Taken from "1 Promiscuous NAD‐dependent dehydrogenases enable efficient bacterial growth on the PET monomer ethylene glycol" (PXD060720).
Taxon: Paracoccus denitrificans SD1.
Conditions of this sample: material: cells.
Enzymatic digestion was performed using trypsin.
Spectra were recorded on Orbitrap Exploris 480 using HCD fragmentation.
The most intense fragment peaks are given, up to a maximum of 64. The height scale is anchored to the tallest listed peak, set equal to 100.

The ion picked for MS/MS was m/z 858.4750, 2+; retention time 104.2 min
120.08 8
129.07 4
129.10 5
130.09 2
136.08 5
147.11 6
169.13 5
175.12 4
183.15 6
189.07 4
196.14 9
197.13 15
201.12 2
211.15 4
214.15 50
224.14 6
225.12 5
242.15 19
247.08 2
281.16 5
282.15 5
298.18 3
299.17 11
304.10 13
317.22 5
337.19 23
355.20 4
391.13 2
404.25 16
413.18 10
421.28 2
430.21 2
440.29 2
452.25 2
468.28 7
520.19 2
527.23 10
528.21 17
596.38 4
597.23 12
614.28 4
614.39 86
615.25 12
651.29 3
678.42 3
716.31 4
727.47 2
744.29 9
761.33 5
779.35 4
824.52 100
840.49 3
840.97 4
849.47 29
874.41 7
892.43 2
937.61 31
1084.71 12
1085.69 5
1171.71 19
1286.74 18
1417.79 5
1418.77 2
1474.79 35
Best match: QIGMDSFLPIPISGLK, 99%
Modifications: none
Molecular formula: C79H130N18O22S
Monoisotopic mass: 1714.9328 Da
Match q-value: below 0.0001
From protein: Multifunctional fusion protein (cysC, A1BAB6)
Position in protein: 198-213
Taxon: Paracoccus denitrificans
Order not fixed by the main ion series: Q1-I2, S6-F7, P11-I12, G14-L15
Fragment annotation: 147.11 (y1) | 317.22 (y3) | 404.25 (y4) | 614.39 (y6) | 727.47 (y7) | 824.52 (y8) | 937.61 (y9) | 1171.71 (y11) | 1286.74 (y12) | 1417.79 (y13) | 1474.79 (y14) | 242.15 (b2) | 299.17 (b3) | 430.21 (b4) | 892.43 (b8) | 129.10 (y1-H2O) | 130.09 (y1-NH3) | 596.38 (y6-H2O) | 224.14 (b2-H2O) | 225.12 (b2-NH3) | 281.16 (b3-H2O) | 282.15 (b3-NH3) | 413.18 (b4-NH3) | 527.23 (b5-H2O) | 528.21 (b5-NH3) | 615.25 (b6-NH3) | 761.33 (b7-H2O) | 874.41 (b8-H2O) | 214.15 (a2) | 849.47 (precursor-H2O++) | 183.15 (internal-LP-CO) | 189.07 (internal-GM) | 201.12 (internal-IS) | 211.15 (internal-LP) | 247.08 (internal-MD) | 298.18 (internal-PIS) | 304.10 (internal-GMD) | 355.20 (internal-PISG) | 391.13 (internal-GMDS) | 421.28 (internal-LPIP) | 468.28 (internal-PISGL) | 120.08 (immonium F)